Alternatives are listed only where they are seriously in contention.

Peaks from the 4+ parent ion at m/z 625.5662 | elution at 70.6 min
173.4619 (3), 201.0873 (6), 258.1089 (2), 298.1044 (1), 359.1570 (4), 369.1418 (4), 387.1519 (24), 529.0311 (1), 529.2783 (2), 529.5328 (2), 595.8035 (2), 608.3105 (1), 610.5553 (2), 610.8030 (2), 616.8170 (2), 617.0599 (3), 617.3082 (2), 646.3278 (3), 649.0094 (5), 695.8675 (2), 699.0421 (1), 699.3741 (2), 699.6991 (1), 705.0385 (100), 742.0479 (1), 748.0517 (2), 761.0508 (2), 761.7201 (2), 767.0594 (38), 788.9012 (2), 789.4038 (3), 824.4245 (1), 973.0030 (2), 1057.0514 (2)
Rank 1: AEGEPAPTVAWVTPQHHSVTAASR (highly likely, 90%)
Modified residues: none
Elemental formula: C109H167N33O35
Monoisotopic mass: 2498.2302 Da
Precursor error: +2.2 ppm
Explained intensity: 87%
Bonds covered: 9 of 23
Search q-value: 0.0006
Protein: Leucine-rich repeat and immunoglobulin-like domain-containing nogo receptor-interacting protein 3 (Lingo3, Q6GQU6)
Protein positions: 430-453
Neutral mass: 2498.236 Da
Peaks accounted for: 595.8035 -> y11++; 646.3278 -> y12++; 695.8675 -> y13++; 788.9012 -> y14++; 824.4245 -> y15++; 973.0030 -> y18++; 649.0094 -> y18+++; 1057.0514 -> y20++; 705.0385 -> y20+++; 748.0517 -> y21+++; 767.0594 -> y22+++; 201.0873 -> b2; 258.1089 -> b3; 387.1519 -> b4; 369.1418 -> b4-H2O; 359.1570 -> a4; 789.4038 -> y14++ isotope

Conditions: The origin of the sample is Mus musculus. The sample: run type: fraction series; strain: C57BL/6; material: cerebellum; extract: synaptosome fraction; treatment: DSSO cross-linking; fraction: SCX fraction 17. The protease here was trypsin. Spectra were acquired by CID fragmentation; the instrument was LTQ Orbitrap Elite.